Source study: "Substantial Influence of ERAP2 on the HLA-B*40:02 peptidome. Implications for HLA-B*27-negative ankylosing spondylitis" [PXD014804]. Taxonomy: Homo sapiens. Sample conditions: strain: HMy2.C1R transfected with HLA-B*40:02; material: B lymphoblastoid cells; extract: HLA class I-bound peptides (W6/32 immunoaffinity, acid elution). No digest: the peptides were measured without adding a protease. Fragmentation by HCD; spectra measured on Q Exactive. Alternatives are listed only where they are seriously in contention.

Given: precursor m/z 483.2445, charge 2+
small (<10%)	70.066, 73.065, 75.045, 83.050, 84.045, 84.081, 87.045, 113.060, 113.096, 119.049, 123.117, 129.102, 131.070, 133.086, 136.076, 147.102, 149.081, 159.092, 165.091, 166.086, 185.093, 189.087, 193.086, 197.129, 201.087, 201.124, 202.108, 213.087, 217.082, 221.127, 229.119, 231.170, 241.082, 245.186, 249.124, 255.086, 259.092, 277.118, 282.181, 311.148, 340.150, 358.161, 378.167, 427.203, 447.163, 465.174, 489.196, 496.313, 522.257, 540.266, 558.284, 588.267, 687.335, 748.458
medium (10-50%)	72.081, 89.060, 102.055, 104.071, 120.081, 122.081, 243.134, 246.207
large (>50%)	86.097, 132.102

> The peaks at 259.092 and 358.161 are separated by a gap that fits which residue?
The interval measures 99.069 and matches valine (V), residue mass 99.068.

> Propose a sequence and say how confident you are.
EEVVTFEL 0.90

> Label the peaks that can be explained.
[(86.097, "immonium L/I"), (132.102, "y1"), (72.081, "immonium V"), (120.081, "immonium F"), (102.055, "a1"), (243.134, "y2-H2O"), (84.045, "immonium E-H2O"), (540.266, "b5-H2O"), (358.161, "b3"), (241.082, "b2-H2O"), (259.092, "b2"), (277.118, "int. FE"), (340.150, "b3-H2O"), (249.124, "int. TF"), (378.167, "int. TFE"), (201.124, "int. VT"), (558.284, "b5"), (221.127, "int. TF-CO"), (687.335, "b6-H2O"), (229.119, "int. EV")]

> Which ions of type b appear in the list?
b2, b3 and b5.